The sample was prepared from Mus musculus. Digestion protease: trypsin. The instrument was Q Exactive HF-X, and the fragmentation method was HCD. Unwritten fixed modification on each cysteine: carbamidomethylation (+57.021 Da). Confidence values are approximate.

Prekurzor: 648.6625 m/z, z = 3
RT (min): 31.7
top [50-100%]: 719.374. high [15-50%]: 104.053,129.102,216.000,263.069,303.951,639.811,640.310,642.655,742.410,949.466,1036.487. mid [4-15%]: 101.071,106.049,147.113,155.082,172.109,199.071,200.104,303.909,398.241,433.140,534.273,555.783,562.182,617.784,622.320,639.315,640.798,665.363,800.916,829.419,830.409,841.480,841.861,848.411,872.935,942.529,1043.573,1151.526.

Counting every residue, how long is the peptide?
Peptide length = 21 residues.

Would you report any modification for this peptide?
No, none.

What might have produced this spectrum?
QASGPSSSGAATTVSEKPGPK (confidence 99%)

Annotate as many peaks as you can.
{"101.071": "a1", "129.102": "y1-18", "147.113": "y1", "172.109": "a2", "200.104": "b2", "398.241": "y4", "642.655": "prec-18^3", "665.363": "y14^2", "742.410": "y7", "800.916": "y17^2", "829.419": "y18^2", "841.480": "y8", "872.935": "y19^2", "942.529": "y9", "1043.573": "y10"}

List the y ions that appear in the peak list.
y1, y4, y7, y8, y9, y10, y14, y17, y18 and y19.

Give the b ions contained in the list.
b2.